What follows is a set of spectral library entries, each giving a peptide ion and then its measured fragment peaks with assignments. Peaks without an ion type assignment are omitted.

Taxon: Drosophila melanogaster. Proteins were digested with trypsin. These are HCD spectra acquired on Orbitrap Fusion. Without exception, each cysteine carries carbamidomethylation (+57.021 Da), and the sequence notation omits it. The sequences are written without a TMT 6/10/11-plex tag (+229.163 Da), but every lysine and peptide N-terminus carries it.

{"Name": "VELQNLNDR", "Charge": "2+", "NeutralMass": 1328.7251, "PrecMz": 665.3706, "mzs": [175.119,230.170,458.281,813.466,699.423,571.365,1001.500,872.457,329.238,301.243,158.092,387.162,112.087,1155.612,759.373,430.286,273.119,614.288,785.471,671.428,631.315,543.370,926.550,517.272,290.145,228.134,243.108,656.856,356.192,404.188], "intensities": [100.0,76.6,54.5,44.0,41.3,37.3,31.9,27.5,27.3,25.9,14.0,13.0,11.9,10.9,10.4,9.6,9.2,9.1,8.9,8.3,8.3,8.2,7.0,6.8,6.8,6.6,6.5,6.5,6.3,5.5], "ion": ["y1","whole tag","b2","b5","b4","b3","y8","y7","b1","a1","y1-NH3","y3-NH3","imm R-NH3","b8","y6","a2","y2-NH3","y5-NH3","a5","a4","y5","a3","b6","y4","y2","internal NL","internal QN","parent-NH3++","internal LQN","y3"]}
Certainty: 0.99

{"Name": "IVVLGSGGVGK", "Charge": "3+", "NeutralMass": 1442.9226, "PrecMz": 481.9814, "mzs": [433.297,541.391,442.322,654.475,230.170,711.496,343.254,912.569,532.365,376.275,589.386,855.552,513.396,646.407,315.259,184.072,202.082,798.529,414.328,145.060,790.463,157.097,733.443,770.535,894.560,171.113,626.481], "intensities": [100.0,70.0,41.9,20.8,17.2,15.7,15.2,12.9,9.8,9.4,8.6,5.4,5.0,4.7,4.6,4.0,3.7,3.5,3.4,3.1,3.1,2.6,2.4,2.4,2.0,2.0,1.7], "ion": ["y2","b3","b2","b4","whole tag","b5","b1","b8","y3","y1","y4","b7","a3","y5","a1","internal GSG-H2O","internal GSG","b6","a2","internal GS","y7","internal GV","y6","a6","b8-H2O","internal LG","a4"]}
Certainty: 0.99